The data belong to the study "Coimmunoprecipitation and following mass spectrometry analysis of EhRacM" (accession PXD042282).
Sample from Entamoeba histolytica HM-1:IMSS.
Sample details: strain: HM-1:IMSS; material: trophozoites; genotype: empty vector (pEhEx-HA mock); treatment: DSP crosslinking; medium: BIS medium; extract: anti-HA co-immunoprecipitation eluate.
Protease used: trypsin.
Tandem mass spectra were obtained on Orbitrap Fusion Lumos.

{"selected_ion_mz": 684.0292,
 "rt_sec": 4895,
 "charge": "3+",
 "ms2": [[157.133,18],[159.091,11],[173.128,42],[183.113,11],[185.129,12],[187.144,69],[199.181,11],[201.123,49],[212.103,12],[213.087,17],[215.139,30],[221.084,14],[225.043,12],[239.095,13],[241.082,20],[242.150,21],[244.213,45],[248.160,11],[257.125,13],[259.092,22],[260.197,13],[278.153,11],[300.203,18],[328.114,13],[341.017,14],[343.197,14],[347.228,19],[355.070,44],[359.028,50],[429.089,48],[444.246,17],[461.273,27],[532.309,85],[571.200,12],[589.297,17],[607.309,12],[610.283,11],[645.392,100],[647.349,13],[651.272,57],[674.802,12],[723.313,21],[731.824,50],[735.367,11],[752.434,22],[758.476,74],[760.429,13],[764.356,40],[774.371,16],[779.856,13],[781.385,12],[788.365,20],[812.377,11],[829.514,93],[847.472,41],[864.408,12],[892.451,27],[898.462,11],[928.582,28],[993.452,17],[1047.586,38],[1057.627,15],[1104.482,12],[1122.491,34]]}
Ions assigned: y2 +LK = 260.197, y3 +S = 347.228, y4 +N = 461.273, y5 +A = 532.309, y6 +L = 645.392, y7 +L = 758.476, y8 +A = 829.514, y9 +V = 928.582, y10 +E = 1057.627, b2 +TL = 215.139, b3 +Q = 343.197, b4 +T = 444.246, b5 +Y = 607.309, b6 +Q = 735.367, b7 +E = 864.408, b8 +E = 993.452, b9 +E = 1122.491, b5-H2O = 589.297, b9-H2O = 1104.482, a2 = 187.144, internal AL-CO = 157.133, internal SL-CO = 173.128, internal SL-H2O = 183.113, internal AL = 185.129, internal SL = 201.123, internal EE-H2O = 241.082, internal LQ = 242.150, internal EE = 259.092
Matches:
1) TLQTYQEEEVALLANSLK: 0.99
Molecular formula: C90H148N22O32; Calculated mass: 2049.0630 Da; Precursor mass error: +1.3 ppm; Bonds covered: 15 of 17; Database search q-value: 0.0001; Organism: Entamoeba histolytica; Precursor neutral mass: 2049.066 Da